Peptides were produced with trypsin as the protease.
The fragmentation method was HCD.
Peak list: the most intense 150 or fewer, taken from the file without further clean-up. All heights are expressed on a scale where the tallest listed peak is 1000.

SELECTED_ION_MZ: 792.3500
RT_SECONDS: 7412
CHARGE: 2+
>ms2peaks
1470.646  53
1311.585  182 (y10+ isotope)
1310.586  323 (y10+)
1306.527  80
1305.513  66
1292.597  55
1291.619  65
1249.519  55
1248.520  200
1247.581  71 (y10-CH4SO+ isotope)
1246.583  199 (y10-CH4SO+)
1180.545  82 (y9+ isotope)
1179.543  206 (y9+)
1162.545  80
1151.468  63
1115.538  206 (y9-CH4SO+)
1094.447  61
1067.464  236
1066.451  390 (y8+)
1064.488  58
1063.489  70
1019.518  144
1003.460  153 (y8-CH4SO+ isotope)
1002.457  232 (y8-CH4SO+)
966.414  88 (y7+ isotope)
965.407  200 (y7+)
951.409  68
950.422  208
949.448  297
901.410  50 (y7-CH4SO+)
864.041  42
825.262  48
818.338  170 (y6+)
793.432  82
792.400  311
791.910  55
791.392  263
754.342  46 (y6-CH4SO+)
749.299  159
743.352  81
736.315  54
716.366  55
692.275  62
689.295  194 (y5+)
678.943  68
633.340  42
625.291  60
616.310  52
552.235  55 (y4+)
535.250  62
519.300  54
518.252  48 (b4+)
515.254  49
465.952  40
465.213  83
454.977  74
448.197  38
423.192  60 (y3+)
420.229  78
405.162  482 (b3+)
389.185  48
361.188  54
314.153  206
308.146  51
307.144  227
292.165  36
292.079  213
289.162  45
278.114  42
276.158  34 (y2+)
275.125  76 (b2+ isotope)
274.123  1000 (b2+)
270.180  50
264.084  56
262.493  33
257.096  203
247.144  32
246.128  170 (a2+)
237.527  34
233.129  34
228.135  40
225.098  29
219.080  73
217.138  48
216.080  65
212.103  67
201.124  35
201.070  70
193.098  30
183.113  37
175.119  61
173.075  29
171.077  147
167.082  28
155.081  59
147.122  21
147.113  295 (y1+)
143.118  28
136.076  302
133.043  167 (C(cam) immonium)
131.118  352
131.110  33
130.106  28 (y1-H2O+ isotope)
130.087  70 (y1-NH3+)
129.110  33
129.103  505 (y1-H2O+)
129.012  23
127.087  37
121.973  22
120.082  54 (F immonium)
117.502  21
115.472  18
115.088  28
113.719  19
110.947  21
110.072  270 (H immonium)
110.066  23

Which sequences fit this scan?
IC[Carbamidomethyl]MLTFEHEM[Oxidation]EK
Assignment confidence: high

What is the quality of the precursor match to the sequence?
By calculation the m/z is 792.3488, which means an error of +1.6 ppm.

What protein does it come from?
E3 ubiquitin-protein ligase makorin-2 (MKRN2, Q9H000), residues 215 to 226.

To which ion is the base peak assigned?
The peak at m/z 274.123 is the ion b2+, which here means the first 2 residues (IC), charge 1+.

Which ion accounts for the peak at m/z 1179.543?
The ion y9+ gives the peak at m/z 1179.543; it corresponds to the last 9 residues (LTFEHEMEK), charge 1+.